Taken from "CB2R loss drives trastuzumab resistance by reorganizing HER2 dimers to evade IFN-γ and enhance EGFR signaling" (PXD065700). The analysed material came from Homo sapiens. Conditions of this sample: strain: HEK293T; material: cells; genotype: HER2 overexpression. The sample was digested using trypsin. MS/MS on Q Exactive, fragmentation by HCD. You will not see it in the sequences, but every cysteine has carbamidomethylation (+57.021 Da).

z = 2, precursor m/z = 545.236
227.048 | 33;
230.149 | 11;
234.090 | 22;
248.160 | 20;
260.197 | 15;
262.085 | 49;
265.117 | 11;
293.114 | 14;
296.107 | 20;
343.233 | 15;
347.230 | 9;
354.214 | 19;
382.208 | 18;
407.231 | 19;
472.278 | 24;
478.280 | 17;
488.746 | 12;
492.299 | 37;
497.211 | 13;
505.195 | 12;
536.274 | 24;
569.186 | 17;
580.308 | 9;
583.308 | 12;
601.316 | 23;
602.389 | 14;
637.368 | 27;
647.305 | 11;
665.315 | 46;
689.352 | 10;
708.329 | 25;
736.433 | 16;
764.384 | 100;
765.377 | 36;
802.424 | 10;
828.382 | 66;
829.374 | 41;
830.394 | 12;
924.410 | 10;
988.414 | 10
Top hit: TCYEEM(ox)LK [0.99]
Mods: oxidation on M6 | Chemical formula: C45H72N10O17S2 | Calculated mass: 1088.4518 Da | Matched intensity: 48% | Backbone bonds with an ion: 6 of 7 | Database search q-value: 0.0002 | From protein: RING finger and CHY zinc finger domain-containing protein 1 (RCHY1, Q96PM5) | Position in protein: 171-178 | Organism: Homo sapiens | Order taken from the database: L7-K8
Interpreted peaks:
- 764.38: y6-CH4SO
- 828.38: y6
- 262.09: b2
- 665.32: y5
- 536.27: y4
- 472.28: y4-CH4SO
- 601.32: y5-CH4SO
- 234.09: a2
- 407.23: y3
- 343.23: y3-CH4SO
- 260.20: y2
- 647.31: y5-H2O
- 924.41: y7-CH4SO
- 988.41: y7